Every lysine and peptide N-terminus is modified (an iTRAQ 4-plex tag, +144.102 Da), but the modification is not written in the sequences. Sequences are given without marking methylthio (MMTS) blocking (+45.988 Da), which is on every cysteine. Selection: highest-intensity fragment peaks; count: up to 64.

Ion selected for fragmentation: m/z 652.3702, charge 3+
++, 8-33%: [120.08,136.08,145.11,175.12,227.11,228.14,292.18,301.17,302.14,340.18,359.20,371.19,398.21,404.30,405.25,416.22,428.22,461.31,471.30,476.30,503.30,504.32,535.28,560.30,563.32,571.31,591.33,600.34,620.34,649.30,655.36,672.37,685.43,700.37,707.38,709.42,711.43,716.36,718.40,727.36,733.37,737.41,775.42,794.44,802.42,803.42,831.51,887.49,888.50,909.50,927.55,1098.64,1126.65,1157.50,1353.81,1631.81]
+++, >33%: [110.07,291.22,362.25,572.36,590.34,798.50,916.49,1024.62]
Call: FLANFGHPELLGGGLLR
Probability correct: 99%
Formula: C89[13C]3H143N24[15N]O22 | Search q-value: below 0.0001 | Protein match: MFS transporter (DN052_00675, A0A2W1KQY4) | Protein positions: 238-254 | Taxon: Acidithiobacillus ferrooxidans | Observed mass: 1954.089 Da
Peak annotations:
110.07 → imm(H)
120.08 → imm(F)
145.11 → cleaved tag
175.12 → y1
292.18 → b1
476.30 → b3
572.36 → y6
590.34 → b4
685.43 → y7
737.41 → b5
794.44 → b6
927.55 → y9
1024.62 → y10

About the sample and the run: The sample analysed here came from Acidithiobacillus ferrooxidans ATCC 53993. Sample details: strain: ATCC 53993; material: cells; itraq mix: control (114), adapted to 100 mM CdSO4 (115), 60 min shock in 75 mM CdSO4 (116). Digested with trypsin. The mass spectrometer used for acquisition was TripleTOF 5600.